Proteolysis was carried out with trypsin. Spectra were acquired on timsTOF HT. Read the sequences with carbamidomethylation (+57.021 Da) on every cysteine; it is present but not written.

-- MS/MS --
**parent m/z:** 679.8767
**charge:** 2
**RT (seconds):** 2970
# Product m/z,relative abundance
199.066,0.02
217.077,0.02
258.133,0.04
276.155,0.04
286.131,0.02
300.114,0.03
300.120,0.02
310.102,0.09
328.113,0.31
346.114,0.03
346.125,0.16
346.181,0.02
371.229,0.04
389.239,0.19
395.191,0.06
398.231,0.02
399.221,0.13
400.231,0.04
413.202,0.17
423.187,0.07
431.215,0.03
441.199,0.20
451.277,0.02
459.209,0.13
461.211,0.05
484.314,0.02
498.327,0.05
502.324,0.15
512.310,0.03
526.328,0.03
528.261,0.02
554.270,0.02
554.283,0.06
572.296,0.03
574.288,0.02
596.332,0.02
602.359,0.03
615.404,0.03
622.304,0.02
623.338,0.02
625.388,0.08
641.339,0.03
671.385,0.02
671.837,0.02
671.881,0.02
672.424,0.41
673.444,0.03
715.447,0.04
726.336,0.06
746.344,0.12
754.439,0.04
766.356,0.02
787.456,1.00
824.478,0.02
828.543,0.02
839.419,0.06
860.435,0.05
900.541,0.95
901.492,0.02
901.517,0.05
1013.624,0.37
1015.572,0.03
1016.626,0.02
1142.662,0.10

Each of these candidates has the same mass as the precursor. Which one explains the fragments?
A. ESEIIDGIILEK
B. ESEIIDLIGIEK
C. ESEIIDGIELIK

Final answer: A, ESEIIDGIILEK.

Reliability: very high, 99%
Fragment assignments:
m/z 787.456: y7
m/z 900.541: y8
m/z 672.424: y6
m/z 1013.624: y9
m/z 328.113: b3-18
m/z 441.199: b4-18
m/z 389.239: y3
m/z 346.125: b3
m/z 502.324: y4
m/z 399.221: int. IIDG
m/z 459.209: b4
m/z 1142.662: y10
m/z 839.419: b8-18
m/z 554.283: b5-18
m/z 726.336: b7-18
m/z 371.229: y3-18
m/z 276.155: y2
m/z 431.215: a4
m/z 572.296: b5
m/z 615.404: y5
m/z 484.314: y4-18